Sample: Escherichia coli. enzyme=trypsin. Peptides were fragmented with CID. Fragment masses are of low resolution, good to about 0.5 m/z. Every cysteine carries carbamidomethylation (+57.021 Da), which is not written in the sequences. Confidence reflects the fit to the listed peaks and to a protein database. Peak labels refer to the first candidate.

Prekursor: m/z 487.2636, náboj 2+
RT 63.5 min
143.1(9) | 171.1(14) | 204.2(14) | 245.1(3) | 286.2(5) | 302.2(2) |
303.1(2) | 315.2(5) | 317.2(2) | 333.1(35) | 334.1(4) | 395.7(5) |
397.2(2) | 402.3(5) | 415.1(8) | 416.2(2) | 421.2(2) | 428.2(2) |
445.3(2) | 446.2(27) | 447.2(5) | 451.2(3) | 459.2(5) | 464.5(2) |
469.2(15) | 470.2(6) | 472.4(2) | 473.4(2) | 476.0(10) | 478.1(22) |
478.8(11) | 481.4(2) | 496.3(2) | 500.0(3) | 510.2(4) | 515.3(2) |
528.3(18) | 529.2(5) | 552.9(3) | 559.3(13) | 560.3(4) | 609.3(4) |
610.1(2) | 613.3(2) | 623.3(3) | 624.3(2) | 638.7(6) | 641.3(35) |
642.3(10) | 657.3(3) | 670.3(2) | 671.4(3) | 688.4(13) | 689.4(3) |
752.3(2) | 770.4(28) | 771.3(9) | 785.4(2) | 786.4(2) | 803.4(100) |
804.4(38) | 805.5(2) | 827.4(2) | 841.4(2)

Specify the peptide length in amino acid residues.
The peptide has 9 residues.

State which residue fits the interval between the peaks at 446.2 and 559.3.
With a residue mass of 113.1, leucine or isoleucine (L/I) matches the gap of 113.1.

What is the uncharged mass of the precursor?
Multiplying (m/z − 1.00728) by 2 gives a neutral mass of 972.513 Da.

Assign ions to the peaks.
  204.2 y2
  333.1 y3
  446.2 y4
  559.3 y5
  688.4 y6
  803.4 y7
  402.3 y7++
  171.1 b2
  286.2 b3
  415.1 b4
  528.3 b5
  641.3 b6
  770.4 b7
  827.4 b8
  315.2 y3-H2O
  670.3 y6-H2O
  671.4 y6-NH3
  510.2 b5-H2O
  623.3 b6-H2O
  752.3 b7-H2O
  143.1 a2
  613.3 a6
  478.1 p-H2O++
  416.2 b4 13C
  447.2 y4 13C
  529.2 b5 13C
  560.3 y5 13C
  642.3 b6 13C
  689.4 y6 13C
  771.3 b7 13C
  804.4 y7 13C

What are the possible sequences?
  GIDEILEGK (confidence 99%)

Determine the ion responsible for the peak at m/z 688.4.
m/z 688.4 is due to y6, that is, the last 6 residues (EILEGK), charge 1+.

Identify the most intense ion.
The peak at m/z 803.4 is y7: the last 7 residues (DEILEGK), charge 1+.